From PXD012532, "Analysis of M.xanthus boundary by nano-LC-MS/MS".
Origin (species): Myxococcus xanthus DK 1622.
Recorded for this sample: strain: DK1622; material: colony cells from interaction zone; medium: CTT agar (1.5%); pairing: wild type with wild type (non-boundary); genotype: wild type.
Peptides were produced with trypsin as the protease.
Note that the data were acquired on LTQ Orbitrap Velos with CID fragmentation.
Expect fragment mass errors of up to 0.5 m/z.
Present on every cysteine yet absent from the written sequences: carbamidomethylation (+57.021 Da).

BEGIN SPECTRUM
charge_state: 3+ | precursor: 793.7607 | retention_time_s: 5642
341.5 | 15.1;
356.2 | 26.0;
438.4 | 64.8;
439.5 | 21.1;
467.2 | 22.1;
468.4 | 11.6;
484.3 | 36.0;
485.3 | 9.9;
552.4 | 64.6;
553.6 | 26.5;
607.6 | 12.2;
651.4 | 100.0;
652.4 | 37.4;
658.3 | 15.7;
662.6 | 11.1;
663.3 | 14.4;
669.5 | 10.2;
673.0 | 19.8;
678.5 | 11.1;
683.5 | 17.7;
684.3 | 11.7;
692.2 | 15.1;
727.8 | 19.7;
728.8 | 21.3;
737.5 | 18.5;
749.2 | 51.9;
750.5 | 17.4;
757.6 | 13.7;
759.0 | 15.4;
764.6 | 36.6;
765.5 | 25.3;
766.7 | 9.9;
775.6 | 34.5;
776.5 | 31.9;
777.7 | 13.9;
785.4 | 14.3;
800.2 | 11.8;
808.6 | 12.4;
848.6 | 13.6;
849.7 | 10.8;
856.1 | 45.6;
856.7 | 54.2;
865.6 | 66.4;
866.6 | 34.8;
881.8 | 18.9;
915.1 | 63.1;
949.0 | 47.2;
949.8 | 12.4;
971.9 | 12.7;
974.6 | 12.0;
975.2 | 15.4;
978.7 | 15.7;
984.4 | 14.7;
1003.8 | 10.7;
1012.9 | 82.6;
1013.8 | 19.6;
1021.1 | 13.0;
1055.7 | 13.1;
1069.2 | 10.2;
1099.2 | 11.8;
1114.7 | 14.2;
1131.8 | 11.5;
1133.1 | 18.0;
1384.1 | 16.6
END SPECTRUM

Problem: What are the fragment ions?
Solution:
341.5 → y3
356.2 → b4
438.4 → y4
439.5 → y4 isotope
484.3 → b6
485.3 → b6 isotope
552.4 → y5
553.6 → y5 isotope
607.6 → b13(2+)
651.4 → y6
652.4 → y6 isotope
749.2 → b16-18(2+)
764.6 → y7
808.6 → b17(2+)
848.6 → y8-17
856.1 → b18-18(2+)
865.6 → y8
866.6 → y8 isotope
949.0 → y18(2+)
971.9 → b20(2+)
978.7 → y9
984.4 → y19(2+)
1003.8 → y20-18(2+)
1012.9 → y20(2+)
1133.1 → y23(2+)

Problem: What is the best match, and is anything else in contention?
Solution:
1. NAGIGAPGADEFLTSLTLVNPPPK (secure)